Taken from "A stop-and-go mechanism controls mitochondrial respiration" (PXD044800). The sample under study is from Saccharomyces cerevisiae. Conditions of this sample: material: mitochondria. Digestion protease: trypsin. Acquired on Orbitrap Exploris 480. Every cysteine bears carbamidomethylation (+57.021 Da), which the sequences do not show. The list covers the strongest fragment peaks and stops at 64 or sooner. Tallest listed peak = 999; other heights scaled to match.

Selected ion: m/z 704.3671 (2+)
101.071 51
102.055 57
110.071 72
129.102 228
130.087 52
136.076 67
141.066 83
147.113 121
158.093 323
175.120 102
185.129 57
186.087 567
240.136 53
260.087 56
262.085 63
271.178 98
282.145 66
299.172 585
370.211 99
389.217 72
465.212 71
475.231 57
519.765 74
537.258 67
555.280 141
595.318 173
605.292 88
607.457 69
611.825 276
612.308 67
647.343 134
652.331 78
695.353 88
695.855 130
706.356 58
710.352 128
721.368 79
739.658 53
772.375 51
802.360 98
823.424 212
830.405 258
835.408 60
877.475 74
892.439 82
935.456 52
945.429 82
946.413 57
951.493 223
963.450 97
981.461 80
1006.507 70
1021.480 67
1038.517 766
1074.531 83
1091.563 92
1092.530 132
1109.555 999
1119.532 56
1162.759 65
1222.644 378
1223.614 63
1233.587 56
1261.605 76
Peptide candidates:
#1 NALASQLDRYEK [99%]
Molecular formula: C60H98N18O21 | Calculated monoisotopic mass: 1406.7154 Da | Precursor error: +3.0 ppm
Matched peaks:
ion	m/z
immonium Q	101.071
immonium E	102.055
y1-H2O+	129.102
y1-NH3+	130.087
immonium Y	136.076
y1+	147.113
a2+	158.093
AL internal	185.129
b2+	186.087
a3+	271.178
b3-NH3+	282.145
b3+	299.172
b4+	370.211
y8++	519.765
y9++	555.280
y4+	595.318
y10++	611.825
y11++	647.343
prec-H2O++	695.353
prec-NH3++	695.855
y5+	710.352
y6+	823.424
y7+	951.493
y8-NH3+	1021.480
y8+	1038.517
y9-H2O+	1091.563
y9-NH3+	1092.530
y9+	1109.555
y10+	1222.644
b11+	1261.605